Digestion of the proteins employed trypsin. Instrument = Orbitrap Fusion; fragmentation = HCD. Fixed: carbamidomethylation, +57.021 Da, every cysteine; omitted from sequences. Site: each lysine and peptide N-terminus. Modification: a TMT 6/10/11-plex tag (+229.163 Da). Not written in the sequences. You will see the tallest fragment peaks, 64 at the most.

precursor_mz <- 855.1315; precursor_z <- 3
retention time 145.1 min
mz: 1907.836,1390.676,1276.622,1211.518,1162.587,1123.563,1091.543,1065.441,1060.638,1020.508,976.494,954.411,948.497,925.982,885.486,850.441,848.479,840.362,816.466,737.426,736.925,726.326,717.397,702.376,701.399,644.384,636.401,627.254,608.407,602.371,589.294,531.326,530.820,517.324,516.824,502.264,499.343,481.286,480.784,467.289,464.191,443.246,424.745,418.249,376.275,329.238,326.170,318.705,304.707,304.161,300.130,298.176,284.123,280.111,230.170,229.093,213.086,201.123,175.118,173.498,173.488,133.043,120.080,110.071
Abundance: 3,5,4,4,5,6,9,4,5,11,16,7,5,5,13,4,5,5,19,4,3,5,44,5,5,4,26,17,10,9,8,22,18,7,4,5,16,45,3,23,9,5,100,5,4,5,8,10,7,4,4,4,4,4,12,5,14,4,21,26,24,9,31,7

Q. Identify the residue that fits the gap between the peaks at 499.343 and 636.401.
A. The gap amounts to 137.058; the matching residue is histidine (H) at residue mass 137.059.

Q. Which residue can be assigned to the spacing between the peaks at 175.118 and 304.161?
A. The spacing comes out at 129.043. That corresponds to glutamate (E), residue mass 129.043.

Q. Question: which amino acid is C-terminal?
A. R, arginine.

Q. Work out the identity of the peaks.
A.
mz,ion
175.118,y1 +R
304.161,y2 +E
502.264,y4 +PT
589.294,y5 +S
702.376,y6 +I
1020.508,y9 +GNF
1091.543,y10 +A
1162.587,y11 +A
1276.622,y12 +N
1390.676,y13 +N
329.238,b1 +V
499.343,b3 +IG
636.401,b4 +H
318.705,b4++
848.479,b6 +PD
424.745,b6++
481.286,b7++ +I
1060.638,b8 +V
530.820,b8++
644.384,b10++ +IN
701.399,b11++ +N
736.925,b12++ +A
608.407,a4
201.123,internal IS
213.086,internal PD
229.093,internal NN
298.176,internal ISP
300.130,internal NNA
326.170,internal PDI
110.071,imm H
120.080,imm F
230.170,intact tag
531.326,b8++ iso1
737.426,b12++ iso1

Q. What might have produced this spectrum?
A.
* VIGHPDIVINNAAGNFISPTER	99%
Probable second peptide in the scan: TSLADVCFVEEQNNVYCER/3 at m/z 854.73, with b2 418.249, y3 464.191, b4 602.371, y4 627.254, b5 717.397, y5 726.326, b6 816.466, y6 840.362, y7 954.411, b7 976.494, b8 1123.563